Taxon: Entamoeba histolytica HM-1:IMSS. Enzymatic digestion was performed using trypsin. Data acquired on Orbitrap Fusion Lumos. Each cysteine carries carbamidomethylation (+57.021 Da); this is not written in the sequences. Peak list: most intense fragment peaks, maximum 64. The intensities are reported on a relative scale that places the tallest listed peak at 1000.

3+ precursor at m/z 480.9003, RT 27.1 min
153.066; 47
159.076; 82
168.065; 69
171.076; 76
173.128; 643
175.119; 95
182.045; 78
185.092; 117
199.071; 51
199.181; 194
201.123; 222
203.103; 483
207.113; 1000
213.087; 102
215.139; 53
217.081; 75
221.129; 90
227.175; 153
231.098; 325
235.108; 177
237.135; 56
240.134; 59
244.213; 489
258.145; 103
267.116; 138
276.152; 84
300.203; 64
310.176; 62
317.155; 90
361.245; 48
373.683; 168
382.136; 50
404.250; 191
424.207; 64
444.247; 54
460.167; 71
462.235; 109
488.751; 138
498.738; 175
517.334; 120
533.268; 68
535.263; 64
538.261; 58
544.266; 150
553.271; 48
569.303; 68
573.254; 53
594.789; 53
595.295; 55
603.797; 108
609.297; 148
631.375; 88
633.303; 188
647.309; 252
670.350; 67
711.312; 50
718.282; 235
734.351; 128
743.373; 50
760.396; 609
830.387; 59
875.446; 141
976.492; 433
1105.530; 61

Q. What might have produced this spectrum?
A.
1. AYTETDENIKEK - firm, 99%

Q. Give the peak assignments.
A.
  207.113 a2
  235.108 b2
  258.145 y2-H2O
  276.152 y2
  404.250 y3
  460.167 internal TDEN
  488.751 y8 2+
  517.334 y4
  544.266 y9-H2O 2+
  553.271 y9 2+
  594.789 y10-H2O 2+
  595.295 y10-H2O 2+ isotope
  603.797 y10 2+
  631.375 y5
  875.446 y7
  976.492 y8
  1105.530 y9

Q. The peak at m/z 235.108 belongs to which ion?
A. The ion b2 gives the peak at m/z 235.108; it corresponds to the first 2 residues (AY), charge 1+.

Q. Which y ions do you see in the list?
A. y2, y3, y4, y5, y7, y8, y9 and y10.

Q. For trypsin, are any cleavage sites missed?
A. The enzyme failed to cut after K10, giving a count of 1.